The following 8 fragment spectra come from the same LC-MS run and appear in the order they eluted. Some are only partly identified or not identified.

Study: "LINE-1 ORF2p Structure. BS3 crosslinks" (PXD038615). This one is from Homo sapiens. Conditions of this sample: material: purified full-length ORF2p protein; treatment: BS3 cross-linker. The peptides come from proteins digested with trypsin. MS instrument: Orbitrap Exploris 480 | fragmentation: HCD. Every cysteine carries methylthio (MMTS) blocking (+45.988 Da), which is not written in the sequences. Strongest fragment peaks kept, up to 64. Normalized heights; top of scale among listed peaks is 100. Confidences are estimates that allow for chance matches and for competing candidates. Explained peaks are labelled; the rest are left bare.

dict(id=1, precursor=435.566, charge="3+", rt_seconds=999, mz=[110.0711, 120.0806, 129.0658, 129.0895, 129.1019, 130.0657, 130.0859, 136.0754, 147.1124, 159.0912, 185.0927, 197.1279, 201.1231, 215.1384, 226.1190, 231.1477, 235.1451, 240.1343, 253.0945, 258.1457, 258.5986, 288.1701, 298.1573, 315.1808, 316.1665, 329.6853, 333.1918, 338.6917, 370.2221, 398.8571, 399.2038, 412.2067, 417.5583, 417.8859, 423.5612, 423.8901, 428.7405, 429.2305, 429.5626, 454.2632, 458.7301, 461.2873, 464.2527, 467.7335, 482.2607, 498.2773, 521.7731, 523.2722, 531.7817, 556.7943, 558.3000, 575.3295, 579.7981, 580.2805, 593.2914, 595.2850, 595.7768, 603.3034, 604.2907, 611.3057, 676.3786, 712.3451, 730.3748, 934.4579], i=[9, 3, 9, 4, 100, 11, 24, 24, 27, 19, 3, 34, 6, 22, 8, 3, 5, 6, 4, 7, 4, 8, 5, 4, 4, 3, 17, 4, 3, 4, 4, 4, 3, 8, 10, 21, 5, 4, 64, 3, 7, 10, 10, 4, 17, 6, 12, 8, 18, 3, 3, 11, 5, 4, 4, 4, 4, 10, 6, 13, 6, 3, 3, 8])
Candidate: unidentified

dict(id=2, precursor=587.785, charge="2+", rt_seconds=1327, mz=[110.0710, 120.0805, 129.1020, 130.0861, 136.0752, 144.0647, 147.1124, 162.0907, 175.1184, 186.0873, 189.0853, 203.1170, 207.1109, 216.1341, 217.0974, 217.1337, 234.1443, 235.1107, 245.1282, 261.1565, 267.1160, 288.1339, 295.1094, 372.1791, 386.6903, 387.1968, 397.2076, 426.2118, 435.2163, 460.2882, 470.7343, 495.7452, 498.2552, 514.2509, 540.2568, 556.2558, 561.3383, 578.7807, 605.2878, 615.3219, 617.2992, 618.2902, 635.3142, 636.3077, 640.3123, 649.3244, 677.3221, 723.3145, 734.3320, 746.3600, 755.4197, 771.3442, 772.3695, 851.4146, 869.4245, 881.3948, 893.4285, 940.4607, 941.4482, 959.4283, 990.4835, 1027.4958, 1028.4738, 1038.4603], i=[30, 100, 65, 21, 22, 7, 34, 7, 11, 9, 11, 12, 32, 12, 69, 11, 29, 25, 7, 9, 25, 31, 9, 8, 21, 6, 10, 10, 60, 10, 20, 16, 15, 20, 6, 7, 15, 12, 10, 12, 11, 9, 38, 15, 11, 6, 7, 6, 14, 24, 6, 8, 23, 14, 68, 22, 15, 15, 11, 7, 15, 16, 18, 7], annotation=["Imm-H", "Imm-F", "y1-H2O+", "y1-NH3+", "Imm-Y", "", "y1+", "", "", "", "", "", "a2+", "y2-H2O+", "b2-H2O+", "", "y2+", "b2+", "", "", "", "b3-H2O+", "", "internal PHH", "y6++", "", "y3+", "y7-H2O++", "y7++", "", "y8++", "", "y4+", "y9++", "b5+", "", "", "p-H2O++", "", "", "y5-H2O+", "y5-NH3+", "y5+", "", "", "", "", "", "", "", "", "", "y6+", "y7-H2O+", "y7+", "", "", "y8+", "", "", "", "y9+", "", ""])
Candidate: FSAPHHTYSK - 99%
Explained intensity: 69%; Protein match: LINE-1 retrotransposable element ORF2 protein (O00370); Organism: Homo sapiens

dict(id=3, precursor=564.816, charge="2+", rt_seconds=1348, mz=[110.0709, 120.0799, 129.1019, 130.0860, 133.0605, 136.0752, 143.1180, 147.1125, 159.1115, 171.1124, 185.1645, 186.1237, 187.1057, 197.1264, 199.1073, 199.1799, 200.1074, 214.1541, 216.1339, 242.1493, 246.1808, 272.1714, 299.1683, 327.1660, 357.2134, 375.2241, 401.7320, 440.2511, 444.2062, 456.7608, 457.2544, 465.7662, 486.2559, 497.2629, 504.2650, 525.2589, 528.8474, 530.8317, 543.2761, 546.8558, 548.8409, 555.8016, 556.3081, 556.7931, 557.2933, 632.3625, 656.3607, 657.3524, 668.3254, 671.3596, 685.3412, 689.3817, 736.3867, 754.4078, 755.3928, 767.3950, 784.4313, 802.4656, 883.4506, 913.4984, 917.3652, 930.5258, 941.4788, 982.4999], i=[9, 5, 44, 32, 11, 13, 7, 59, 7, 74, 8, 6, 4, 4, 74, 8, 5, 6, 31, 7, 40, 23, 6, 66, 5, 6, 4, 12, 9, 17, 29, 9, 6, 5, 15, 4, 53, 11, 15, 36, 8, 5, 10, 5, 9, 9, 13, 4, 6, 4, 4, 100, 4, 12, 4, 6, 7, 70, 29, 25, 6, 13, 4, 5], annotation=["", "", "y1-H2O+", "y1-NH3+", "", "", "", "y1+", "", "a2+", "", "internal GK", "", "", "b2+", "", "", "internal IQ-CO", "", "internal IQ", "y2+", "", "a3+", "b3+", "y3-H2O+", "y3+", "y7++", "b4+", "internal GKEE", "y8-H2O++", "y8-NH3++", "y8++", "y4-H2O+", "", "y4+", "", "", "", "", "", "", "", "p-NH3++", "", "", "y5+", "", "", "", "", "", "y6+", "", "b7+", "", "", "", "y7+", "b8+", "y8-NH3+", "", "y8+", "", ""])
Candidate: [Formyl]-GIQLGKEEVK - 90%
Explained intensity: 69%; Protein match: LINE-1 retrotransposable element ORF2 protein (O00370); Organism: Homo sapiens

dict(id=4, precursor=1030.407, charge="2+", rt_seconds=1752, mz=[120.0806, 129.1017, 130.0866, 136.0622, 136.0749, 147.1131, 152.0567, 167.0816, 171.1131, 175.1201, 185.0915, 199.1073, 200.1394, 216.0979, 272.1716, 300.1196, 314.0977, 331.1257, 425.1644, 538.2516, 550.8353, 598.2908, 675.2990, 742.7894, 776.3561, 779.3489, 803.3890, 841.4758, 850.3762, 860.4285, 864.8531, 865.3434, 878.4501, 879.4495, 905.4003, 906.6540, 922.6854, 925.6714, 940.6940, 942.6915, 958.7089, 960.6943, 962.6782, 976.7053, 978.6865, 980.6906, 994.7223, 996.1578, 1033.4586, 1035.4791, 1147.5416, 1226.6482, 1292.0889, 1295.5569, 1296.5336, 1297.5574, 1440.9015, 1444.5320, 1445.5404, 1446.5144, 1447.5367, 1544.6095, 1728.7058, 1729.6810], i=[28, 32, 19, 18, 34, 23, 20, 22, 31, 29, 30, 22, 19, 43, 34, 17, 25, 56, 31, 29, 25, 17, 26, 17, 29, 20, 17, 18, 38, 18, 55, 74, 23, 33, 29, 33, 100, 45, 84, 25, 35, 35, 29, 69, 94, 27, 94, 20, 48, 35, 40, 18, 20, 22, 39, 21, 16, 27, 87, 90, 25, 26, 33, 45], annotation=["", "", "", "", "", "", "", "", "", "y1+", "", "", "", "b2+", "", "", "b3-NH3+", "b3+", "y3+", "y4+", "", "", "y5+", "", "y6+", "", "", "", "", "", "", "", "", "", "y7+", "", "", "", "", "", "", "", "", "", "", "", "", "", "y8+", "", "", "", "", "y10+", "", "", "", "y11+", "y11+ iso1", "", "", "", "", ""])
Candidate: SQDPSVCCIQETHLTCR as its M+2 isotope - 85%; SQDPSVCCIQ[Deamidated]ETHLTCR as its M+1 isotope - 10%
A deamidated peptide is hard to tell from a heavier isotope of the unmodified one.
Explained intensity: 21%; Protein match: LINE-1 retrotransposable element ORF2 protein (O00370); Organism: Homo sapiens

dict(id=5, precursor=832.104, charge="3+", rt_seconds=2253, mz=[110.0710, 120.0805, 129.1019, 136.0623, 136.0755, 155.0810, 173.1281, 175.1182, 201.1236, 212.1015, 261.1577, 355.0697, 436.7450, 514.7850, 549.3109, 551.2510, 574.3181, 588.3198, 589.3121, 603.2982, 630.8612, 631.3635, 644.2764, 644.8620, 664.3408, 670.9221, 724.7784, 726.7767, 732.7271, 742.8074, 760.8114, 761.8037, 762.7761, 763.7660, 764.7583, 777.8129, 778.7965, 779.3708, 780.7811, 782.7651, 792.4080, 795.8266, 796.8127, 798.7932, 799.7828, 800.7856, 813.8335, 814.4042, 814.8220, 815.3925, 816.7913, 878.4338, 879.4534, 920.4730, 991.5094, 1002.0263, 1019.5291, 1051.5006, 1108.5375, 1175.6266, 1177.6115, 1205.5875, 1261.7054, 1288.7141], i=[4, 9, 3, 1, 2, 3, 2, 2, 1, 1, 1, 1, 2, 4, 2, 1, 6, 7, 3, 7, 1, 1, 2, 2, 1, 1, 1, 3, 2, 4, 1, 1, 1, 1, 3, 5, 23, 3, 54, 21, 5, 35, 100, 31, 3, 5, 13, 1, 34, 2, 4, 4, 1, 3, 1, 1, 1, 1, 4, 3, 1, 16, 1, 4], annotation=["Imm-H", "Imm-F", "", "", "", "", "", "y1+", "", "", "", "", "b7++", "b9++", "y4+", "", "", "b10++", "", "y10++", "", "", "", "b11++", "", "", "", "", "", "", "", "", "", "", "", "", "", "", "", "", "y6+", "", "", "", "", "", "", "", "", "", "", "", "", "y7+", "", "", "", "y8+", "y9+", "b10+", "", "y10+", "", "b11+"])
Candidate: KLIHHDQVGFIPGMQGWFNIR as its M+1 isotope - 99%
Explained intensity: 16%; Protein match: LINE-1 retrotransposable element ORF2 protein (O00370); Organism: Homo sapiens

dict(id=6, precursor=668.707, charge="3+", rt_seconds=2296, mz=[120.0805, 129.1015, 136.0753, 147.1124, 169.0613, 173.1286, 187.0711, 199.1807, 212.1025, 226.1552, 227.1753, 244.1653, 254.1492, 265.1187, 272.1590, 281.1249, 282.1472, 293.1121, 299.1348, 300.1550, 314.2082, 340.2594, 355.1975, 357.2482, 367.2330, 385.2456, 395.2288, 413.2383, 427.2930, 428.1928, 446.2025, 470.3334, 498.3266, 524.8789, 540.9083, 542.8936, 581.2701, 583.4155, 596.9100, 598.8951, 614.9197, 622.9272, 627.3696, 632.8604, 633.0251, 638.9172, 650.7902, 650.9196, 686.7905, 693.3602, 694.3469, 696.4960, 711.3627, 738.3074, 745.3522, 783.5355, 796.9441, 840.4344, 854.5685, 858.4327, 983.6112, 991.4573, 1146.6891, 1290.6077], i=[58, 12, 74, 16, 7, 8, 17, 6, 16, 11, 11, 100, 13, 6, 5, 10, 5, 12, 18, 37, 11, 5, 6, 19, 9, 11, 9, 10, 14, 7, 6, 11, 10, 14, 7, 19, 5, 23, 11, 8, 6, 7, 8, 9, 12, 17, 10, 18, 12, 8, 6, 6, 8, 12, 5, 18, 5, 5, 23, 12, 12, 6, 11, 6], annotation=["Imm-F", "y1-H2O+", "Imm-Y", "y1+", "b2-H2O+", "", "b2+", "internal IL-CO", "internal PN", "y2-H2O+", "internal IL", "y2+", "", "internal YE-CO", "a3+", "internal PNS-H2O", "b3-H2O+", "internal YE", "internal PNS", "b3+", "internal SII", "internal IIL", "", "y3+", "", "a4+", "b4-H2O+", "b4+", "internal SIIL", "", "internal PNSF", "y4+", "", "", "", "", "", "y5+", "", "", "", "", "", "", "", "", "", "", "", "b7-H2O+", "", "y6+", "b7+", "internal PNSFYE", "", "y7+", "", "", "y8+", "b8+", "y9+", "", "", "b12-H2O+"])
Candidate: EGILPNSFYEASIILIPK - 99%
Explained intensity: 72%; Protein match: LINE-1 retrotransposable element ORF2 protein (O00370); Organism: Homo sapiens

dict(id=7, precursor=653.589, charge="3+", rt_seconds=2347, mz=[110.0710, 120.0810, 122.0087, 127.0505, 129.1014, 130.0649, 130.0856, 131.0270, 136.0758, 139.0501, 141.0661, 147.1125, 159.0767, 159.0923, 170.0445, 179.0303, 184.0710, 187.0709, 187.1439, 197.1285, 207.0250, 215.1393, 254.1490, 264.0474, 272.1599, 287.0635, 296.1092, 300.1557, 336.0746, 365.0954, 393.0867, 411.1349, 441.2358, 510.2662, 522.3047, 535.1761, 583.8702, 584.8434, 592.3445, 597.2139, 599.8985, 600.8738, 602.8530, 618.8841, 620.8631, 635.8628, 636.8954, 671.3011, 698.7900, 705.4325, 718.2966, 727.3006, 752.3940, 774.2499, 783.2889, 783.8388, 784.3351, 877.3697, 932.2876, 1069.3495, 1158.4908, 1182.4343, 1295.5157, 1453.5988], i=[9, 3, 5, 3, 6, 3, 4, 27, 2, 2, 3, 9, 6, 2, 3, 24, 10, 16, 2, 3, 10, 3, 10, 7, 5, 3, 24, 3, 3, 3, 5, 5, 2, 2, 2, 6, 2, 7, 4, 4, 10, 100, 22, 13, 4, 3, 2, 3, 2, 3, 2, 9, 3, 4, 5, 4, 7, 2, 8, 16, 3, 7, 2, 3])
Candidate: unassigned

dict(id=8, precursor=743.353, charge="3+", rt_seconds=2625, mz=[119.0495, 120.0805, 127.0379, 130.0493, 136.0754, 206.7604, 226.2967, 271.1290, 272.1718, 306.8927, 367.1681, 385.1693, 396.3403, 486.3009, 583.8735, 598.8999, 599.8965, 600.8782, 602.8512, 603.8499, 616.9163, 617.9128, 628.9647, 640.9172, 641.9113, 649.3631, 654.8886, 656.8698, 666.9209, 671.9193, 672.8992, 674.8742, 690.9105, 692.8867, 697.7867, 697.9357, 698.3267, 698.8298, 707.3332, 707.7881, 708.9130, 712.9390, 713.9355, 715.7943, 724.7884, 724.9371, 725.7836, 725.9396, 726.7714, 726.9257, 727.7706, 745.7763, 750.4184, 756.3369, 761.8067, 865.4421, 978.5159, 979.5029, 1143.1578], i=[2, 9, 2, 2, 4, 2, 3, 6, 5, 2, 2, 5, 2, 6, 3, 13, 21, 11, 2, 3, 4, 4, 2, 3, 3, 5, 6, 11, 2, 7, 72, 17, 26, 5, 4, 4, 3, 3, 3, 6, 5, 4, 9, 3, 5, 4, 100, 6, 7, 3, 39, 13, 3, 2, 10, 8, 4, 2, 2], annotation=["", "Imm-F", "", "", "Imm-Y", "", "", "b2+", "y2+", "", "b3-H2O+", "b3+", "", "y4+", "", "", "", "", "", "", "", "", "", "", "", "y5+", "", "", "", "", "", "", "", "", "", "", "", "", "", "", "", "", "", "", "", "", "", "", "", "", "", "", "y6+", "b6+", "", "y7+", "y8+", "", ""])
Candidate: [Formyl]-LENLEEMDTFLDTYTLPR - 40%